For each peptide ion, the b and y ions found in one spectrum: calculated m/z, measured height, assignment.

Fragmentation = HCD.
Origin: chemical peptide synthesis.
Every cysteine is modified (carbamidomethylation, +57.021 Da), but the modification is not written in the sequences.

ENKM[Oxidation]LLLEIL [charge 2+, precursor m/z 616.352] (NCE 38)
132.10,0.810 y1
244.09,0.070 b2
245.19,1.000 y2
372.19,0.250 b3
373.20,0.130 b6^2+
519.22,0.220 b4
632.31,0.460 b5
745.39,0.520 b6
858.48,0.230 b7
987.52,0.280 b8

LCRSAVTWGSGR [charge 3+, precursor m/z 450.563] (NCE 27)
175.12,0.030 y1
232.14,0.020 y2
274.12,0.010 b2
281.64,0.070 y5^2+
294.65,0.060 b5^2+
319.17,0.080 y3
332.16,0.060 y6^2+
344.18,0.030 b6^2+
376.19,1.000 y4
394.71,0.070 b7^2+
430.22,0.030 b3
517.26,0.020 b4
538.78,0.030 y10^2+
562.27,0.590 y5
588.29,0.290 b5
618.80,0.110 y11^2+
663.32,0.320 y6
687.36,0.340 b6
762.39,0.010 y7
788.41,0.240 b7

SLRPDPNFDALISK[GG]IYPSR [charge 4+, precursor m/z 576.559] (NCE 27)
175.12,0.060 y1
180.11,0.050 y3^2+
201.12,0.070 b2
261.64,0.030 y4^2+
262.15,0.040 y2
285.16,0.030 b5^2+
333.68,0.050 b6^2+
357.22,0.180 b3
359.20,1.000 y3
390.70,0.110 b7^2+
439.25,0.070 y6^2+
464.24,0.110 b8^2+
482.76,0.210 y7^2+
508.61,0.020 y12^3+
521.75,0.100 b9^2+
522.27,0.720 y4
539.31,0.240 y8^2+
557.27,0.130 b10^2+
569.30,0.660 b5
578.98,0.050 y14^3+
595.85,0.130 y9^2+
613.81,0.080 b11^2+
631.37,0.160 y10^2+
635.35,0.350 y5
666.36,0.140 b6
670.35,0.040 b12^2+
688.88,0.130 y11^2+
701.70,0.020 y17^3+
713.87,0.020 b13^2+
762.41,0.130 y12^2+
780.40,0.450 b7
819.44,0.030 y13^2+
834.94,0.040 b14^2+
867.96,0.020 y14^2+
877.49,0.100 y6
891.48,0.040 b15^2+
927.47,0.030 b8
964.52,0.300 y7
1042.50,0.040 b9
1077.61,0.100 y8
1113.53,0.070 b10
1226.62,0.070 b11
1339.70,0.050 b12
1426.73,0.020 b13

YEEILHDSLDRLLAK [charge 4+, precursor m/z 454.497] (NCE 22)
147.11,0.045 y1
218.15,0.011 y2
293.11,0.270 b2
300.71,0.045 y5^2+
389.89,0.090 y10^3+
393.20,0.045 b6^2+
422.16,0.034 b3
427.58,0.101 y11^3+
458.28,0.079 y8^2+
465.28,0.135 y12^3+
508.29,1.000 y13^3+
515.80,0.169 y9^2+
533.28,0.022 b13^3+
535.24,0.022 b4
551.31,0.730 y14^3+
556.96,0.056 b14^3+
584.33,0.169 y10^2+
640.87,0.169 y11^2+
697.41,0.067 y12^2+
799.41,0.011 b13^2+

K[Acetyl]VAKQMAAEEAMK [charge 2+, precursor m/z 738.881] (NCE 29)
147.11,0.670 y1
270.18,0.650 b2
278.15,0.510 y2
341.22,0.520 b3
349.19,0.440 y3
435.75,0.100 b8^2+
469.31,0.070 b4
478.23,0.280 y4
500.27,0.420 b9^2+
564.79,0.900 b10^2+
568.78,0.110 y10^2+
597.37,0.230 b5
600.31,0.370 b11^2+
604.29,0.520 y11^2+
653.83,0.240 y12^2+
678.31,0.240 y6
728.41,0.110 b6
749.35,0.290 y7
799.45,0.190 b7
870.49,0.210 b8
880.39,0.450 y8
999.53,0.240 b9
1008.45,0.690 y9
1128.57,0.100 b10
1136.54,0.500 y10
1199.61,0.320 b11
1207.58,1.000 y11
1330.65,0.280 b12

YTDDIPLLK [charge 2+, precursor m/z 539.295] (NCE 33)
147.11,0.130 y1
260.20,0.260 y2
265.12,0.210 b2
373.28,0.050 y3
380.15,0.020 b3
470.33,1.000 y4
495.17,0.080 b4
583.42,0.190 y5
608.26,0.020 b5
698.44,0.150 y6
705.31,0.020 b6
813.47,0.510 y7
914.52,0.330 y8

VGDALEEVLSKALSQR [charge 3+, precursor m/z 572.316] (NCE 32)
157.10,0.150 b2
175.12,0.030 y1
272.12,0.170 b3
303.18,0.010 y2
343.16,0.050 b4
351.72,0.010 y6^2+
390.21,0.080 y3
395.23,0.030 y7^2+
451.77,0.040 y8^2+
456.25,0.020 b5
501.31,0.060 y9^2+
503.29,0.070 y4
565.83,0.130 y10^2+
574.33,0.180 y5
630.35,0.360 y11^2+
686.89,0.330 y12^2+
702.43,0.090 y6
714.33,0.040 b7
722.41,0.260 y13^2+
770.91,0.020 b15^2+
779.93,0.390 y14^2+
789.46,0.260 y7
808.44,1.000 y15^2+
813.40,0.010 b8
902.54,0.220 y8
1001.61,0.080 y9
1130.65,0.080 y10
1259.70,0.060 y11

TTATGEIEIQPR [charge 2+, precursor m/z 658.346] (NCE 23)
203.10,0.480 b2
272.17,0.800 y2
274.14,0.180 b3
375.19,0.410 b4
378.22,0.010 y6^2+
400.23,0.710 y3
432.21,0.090 b5
471.26,0.020 y8^2+
513.31,0.420 y4
521.78,0.190 y9^2+
557.30,0.590 y10^2+
561.25,0.260 b6
607.82,0.100 y11^2+
642.36,1.000 y5
674.34,0.200 b7
755.44,0.820 y6
803.38,0.130 b8
884.48,0.320 y7
916.46,0.130 b9
941.51,0.980 y8
1042.55,0.650 y9
1044.52,0.130 b10
1113.59,0.540 y10

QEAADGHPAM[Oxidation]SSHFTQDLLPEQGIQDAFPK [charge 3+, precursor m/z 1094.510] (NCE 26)
244.17,0.205 y2
258.11,0.023 b2
391.23,0.023 y3
462.27,0.068 y4
615.31,0.114 y11^2+
668.27,0.023 b13^2+
709.29,0.136 b7
741.81,0.045 b14^2+
856.36,0.023 b16^2+
875.46,0.091 y8
913.87,0.250 b17^2+
970.42,0.386 b18^2+
1003.52,0.023 y9
1026.96,0.591 b19^2+
1086.04,0.023 y19^2+
1229.62,1.000 y11
1287.12,0.136 y23^2+
1342.70,0.136 y12
1384.16,0.023 y25^2+
1455.78,0.045 y13
1519.68,0.023 b28^2+
1570.81,0.023 y14

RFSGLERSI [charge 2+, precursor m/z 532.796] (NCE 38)
132.10,0.400 y1
219.13,0.500 y2
304.18,0.100 b2
375.24,0.600 y3
391.21,0.100 b3
423.73,1.000 b7^2+
448.23,0.300 b4
467.25,0.600 b8^2+
504.28,0.100 y4
561.31,1.000 b5
674.38,0.300 y6
690.36,1.000 b6
761.42,0.800 y7
908.48,0.900 y8

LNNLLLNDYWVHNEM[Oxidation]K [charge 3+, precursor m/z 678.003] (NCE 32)
147.11,0.080 y1
228.13,1.000 b2
294.15,0.170 y2
337.65,0.030 y5^2+
342.18,0.750 b3
387.18,0.020 y6^2+
423.19,0.060 y3
455.26,0.190 b4
480.22,0.070 y7^2+
537.23,0.300 y4
561.76,0.110 y8^2+
568.35,0.080 b5
619.27,0.070 y9^2+
674.29,0.640 y5
676.29,0.350 y10^2+
732.83,0.550 y11^2+
773.36,0.360 y6
789.37,0.420 y12^2+
845.92,0.070 y13^2+
902.94,0.060 y14^2+
959.44,0.360 y7
959.96,0.030 y15^2+
1122.50,0.190 y8
1237.53,0.170 y9
1351.57,0.230 y10
1464.66,0.150 y11
1577.74,0.030 y12

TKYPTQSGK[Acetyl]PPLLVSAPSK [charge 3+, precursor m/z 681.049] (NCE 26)
147.11,0.020 y1
230.15,0.060 b2
331.20,0.070 y3
393.21,0.040 b3
402.23,0.030 y4
456.28,0.040 y9^2+
489.27,0.070 y5
504.81,1.000 y10^2+
517.27,0.150 b9^2+
565.80,0.070 b10^2+
588.34,0.120 y6
589.86,0.010 y11^2+
614.32,0.040 b11^2+
670.86,0.050 b12^2+
701.42,0.230 y7
719.37,0.020 b6
727.41,0.040 b13^2+
814.50,0.030 y8
824.97,0.040 y16^2+
863.43,0.020 b8
906.50,0.070 y17^2+
911.56,0.180 y9
1008.61,0.460 y10
1033.53,0.360 b9

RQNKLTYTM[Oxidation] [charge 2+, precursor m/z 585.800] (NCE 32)
166.05,0.840 y1
267.10,1.000 y2
285.17,0.030 b2
371.22,0.090 b6^2+
399.21,0.100 b3
430.16,0.160 y3
452.75,0.150 b7^2+
527.30,0.300 b4
531.21,0.050 y4
640.39,0.410 b5
741.44,0.460 b6
904.50,0.530 b7
1005.55,0.180 b8